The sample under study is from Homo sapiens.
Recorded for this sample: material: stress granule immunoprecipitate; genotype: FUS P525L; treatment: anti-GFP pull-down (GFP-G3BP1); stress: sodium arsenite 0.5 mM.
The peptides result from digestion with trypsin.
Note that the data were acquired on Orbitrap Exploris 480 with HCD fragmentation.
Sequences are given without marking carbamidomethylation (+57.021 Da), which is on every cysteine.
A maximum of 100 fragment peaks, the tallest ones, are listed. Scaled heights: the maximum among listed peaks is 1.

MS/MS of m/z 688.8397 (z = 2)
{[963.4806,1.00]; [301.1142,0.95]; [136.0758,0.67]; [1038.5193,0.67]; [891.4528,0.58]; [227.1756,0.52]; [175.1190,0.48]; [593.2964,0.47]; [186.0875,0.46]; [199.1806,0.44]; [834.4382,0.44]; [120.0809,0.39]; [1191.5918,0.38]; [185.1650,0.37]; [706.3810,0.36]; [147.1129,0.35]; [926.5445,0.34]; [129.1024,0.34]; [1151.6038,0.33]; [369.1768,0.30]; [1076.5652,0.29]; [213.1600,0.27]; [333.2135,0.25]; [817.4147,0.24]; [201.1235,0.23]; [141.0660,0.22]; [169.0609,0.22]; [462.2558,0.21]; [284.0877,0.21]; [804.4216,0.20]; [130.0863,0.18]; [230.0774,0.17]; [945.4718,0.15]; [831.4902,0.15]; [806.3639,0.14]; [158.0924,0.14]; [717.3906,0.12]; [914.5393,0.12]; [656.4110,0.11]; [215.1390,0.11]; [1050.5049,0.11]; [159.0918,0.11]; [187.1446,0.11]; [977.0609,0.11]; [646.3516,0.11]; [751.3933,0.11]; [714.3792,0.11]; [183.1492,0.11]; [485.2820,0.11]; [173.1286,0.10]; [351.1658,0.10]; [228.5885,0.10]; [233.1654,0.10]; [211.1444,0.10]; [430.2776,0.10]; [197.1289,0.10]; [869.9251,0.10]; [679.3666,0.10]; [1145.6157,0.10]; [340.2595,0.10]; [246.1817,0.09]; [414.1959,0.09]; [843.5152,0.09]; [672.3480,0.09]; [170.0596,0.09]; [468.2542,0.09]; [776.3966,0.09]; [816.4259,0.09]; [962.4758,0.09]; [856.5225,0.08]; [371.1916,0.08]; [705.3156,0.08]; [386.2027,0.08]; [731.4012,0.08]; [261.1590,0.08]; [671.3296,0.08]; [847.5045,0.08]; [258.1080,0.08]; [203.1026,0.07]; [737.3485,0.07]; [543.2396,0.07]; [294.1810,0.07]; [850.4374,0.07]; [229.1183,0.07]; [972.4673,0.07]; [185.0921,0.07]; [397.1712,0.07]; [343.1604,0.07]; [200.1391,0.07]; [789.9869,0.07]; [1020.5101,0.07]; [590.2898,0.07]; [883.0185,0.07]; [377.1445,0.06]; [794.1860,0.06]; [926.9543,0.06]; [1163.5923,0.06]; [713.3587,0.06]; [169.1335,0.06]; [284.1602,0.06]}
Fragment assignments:
y1 +K 147.1129
y2 +V 246.1817
y3 +S 333.2135
y4 +E 462.2558
y5 +M 593.2964
y6 +I 706.3810
y7 +Q 834.4382
y8 +E 963.4806
y9 +L 1076.5652
y10 +D 1191.5918
b2 +AN 186.0875
b3 +D 301.1142
b4 +L 414.1959
b5 +E 543.2396
y1-H2O 129.1024
y1-NH3 130.0863
y7-H2O 816.4259
y7-NH3 817.4147
y8-H2O 945.4718
b2-NH3 169.0609
b3-NH3 284.0877
b4-NH3 397.1712
a2 158.0924
a4 386.2027
int. NDL 343.1604
int. LEQ 371.1916
Top candidate: ANDLEQIMESVK
P(correct): 0.99
PTMs: none | Intensity explained: 39% | Cleavages seen: 10 of 11 | Protein: Centrosomal protein of 70 kDa (CEP70, Q8NHQ1) | Species: Homo sapiens | Precursor neutral mass: 1375.665 Da | Order taken from the database: A1-N2